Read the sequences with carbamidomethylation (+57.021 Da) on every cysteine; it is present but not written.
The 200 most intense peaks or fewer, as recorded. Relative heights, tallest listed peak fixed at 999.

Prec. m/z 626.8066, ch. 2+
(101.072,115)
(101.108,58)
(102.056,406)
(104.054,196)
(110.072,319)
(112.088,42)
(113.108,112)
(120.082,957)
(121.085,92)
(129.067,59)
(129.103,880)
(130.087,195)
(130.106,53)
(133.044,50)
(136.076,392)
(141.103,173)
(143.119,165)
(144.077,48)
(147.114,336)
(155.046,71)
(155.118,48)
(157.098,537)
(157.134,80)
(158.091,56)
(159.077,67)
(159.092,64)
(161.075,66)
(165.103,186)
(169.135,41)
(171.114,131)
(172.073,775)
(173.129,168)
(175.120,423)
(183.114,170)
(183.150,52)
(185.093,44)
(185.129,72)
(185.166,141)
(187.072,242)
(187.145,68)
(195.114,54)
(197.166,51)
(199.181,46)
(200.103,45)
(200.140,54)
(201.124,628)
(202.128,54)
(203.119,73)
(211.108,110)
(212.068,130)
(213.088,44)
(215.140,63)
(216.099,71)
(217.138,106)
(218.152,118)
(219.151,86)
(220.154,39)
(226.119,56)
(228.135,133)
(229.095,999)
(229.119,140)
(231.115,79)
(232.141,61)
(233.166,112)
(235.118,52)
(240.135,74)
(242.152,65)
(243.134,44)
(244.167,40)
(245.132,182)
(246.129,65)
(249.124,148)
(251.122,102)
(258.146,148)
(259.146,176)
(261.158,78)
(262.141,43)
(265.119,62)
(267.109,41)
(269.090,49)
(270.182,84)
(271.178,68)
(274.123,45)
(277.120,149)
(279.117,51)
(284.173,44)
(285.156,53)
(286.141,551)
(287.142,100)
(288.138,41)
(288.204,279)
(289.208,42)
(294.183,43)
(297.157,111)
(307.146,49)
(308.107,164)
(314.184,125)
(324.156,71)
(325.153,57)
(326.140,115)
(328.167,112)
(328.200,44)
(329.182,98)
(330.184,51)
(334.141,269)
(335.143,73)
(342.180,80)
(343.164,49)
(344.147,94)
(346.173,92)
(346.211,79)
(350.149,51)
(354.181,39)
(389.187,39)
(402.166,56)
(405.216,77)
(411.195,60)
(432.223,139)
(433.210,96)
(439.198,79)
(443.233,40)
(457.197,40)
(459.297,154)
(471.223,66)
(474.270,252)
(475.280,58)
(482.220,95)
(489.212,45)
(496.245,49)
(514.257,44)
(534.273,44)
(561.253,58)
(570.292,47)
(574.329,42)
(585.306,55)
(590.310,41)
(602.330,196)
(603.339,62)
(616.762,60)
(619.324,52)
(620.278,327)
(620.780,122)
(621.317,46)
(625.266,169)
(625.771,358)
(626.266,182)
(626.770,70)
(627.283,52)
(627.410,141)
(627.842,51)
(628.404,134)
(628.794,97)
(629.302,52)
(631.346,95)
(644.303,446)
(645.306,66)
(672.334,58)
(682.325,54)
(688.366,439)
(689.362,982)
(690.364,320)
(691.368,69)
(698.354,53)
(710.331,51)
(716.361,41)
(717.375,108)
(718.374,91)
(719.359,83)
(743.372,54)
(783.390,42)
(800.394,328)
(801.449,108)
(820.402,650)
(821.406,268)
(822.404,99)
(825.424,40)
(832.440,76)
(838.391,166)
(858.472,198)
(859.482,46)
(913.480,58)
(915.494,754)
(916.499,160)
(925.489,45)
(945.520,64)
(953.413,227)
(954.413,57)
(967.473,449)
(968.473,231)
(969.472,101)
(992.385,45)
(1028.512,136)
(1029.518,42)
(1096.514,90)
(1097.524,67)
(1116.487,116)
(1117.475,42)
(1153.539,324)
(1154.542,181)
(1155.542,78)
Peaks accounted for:
mz,ion
175.120,y1+ +R
288.204,y2+ +I
474.270,y4+ +GE
602.330,y5+ +Q
689.362,y6+ +S
820.402,y7+ +M
967.473,y8+ +F
1096.514,y9+ +E
1153.539,y10+ +G
157.098,b2+ +VG
286.141,b3+ +E
433.210,b4+ +F
158.091,y1-NH3+
271.178,y2-NH3+
585.306,y5-NH3+
672.334,y6-NH3+
129.103,a2+
258.146,a3+
405.216,a4+
334.141,internal-GEF
402.166,internal-SQGE
101.072,immonium Q
102.056,immonium E
104.054,immonium M
112.088,immonium R-NH3
120.082,immonium F
121.085,immonium F iso1
130.106,a2+ iso1
287.142,b3+ iso1
289.208,y2+ iso1
335.143,internal-GEF iso1
690.364,y6+ iso1
691.368,y6+ iso2
821.406,y7+ iso1
822.404,y7+ iso2
968.473,y8+ iso1
969.472,y8+ iso2
1097.524,y9+ iso1
1154.542,y10+ iso1
1155.542,y10+ iso2
Peptide call: VGEFMSQGEIR
Confidence: high, 99%
Modifications: none; Monoisotopic mass: 1251.5918 Da; Precursor error: +5.5 ppm; Cleavages seen: 9 of 10; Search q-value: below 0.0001; Precursor neutral mass: 1251.599 Da; Order not shown by the fragments: G8-E9

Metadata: The sample derives from Candida albicans. Sample conditions: material: isolated mitochondria; extract: FASP trypsin digest. Cleaved with trypsin. The instrument in this experiment was LTQ Orbitrap Elite; ions were fragmented by HCD.